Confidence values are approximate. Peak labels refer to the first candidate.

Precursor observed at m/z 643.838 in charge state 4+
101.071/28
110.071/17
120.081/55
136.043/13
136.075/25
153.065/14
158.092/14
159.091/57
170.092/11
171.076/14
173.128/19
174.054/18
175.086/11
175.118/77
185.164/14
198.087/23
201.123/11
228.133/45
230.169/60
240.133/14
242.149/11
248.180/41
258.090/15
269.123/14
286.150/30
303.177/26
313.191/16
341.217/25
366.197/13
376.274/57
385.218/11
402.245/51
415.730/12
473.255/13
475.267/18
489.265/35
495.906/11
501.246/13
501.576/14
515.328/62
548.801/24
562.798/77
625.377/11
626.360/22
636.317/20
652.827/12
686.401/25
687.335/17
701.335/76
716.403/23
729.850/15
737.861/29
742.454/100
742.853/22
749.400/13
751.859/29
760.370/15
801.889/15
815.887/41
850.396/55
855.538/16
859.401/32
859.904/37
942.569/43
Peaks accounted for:
175.118 y1 +R
303.177 y2 +Q
402.245 y3 +V
515.328 y4 +L
742.454 y6 +VQ
855.538 y7 +I
942.569 y8 +S
366.197 b4(2+)
415.730 b5(2+) +V
489.265 b6(2+) +F
562.798 b7(2+) +F
701.335 b9(2+) +M[Dioxidation]N
751.859 b10(2+) +T
815.887 b11(2+) +Q
859.401 b12(2+) +S
158.092 y1-17
286.150 y2-17
385.218 y3-17
626.360 y5-17
742.853 b10-18(2+)
850.396 b12-18(2+)
173.128 internal-SI-28
201.123 internal-SI
228.133 internal-VQ
242.149 internal-QL
341.217 internal-IVQ
101.071 immonium Q
120.081 immonium F
230.169 intact tag
859.904 b12(2+) M+1
Putative peptide: [TMT6plex]-SEREVFFM[Dioxidation]NTQSIVQLVQR
Probability: 85%
Modifications: a TMT 6/10/11-plex tag on the N-terminus and dioxidation on M8 | Formula: C109[13C]4H183N30[15N]O35S | Calculated monoisotopic mass: 2571.3318 Da | Bond coverage: 13 of 18 | Source protein: Acetyl-CoA carboxylase 1 (Acaca, Q5SWU9) | Location: 955-973 | Order taken from the database: S1-E4, M8-N9, V14-Q15

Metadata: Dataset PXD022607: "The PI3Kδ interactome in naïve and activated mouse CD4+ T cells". The analysed material came from Mus musculus. Sample details: material: CD4+ T cell blasts; extract: streptavidin affinity purification; mixed: p110δ-AviTag vs control pull-down, unstimulated vs TCR-stimulated. Proteins were subjected to digestion with trypsin. Instrument: Q Exactive Plus, HCD.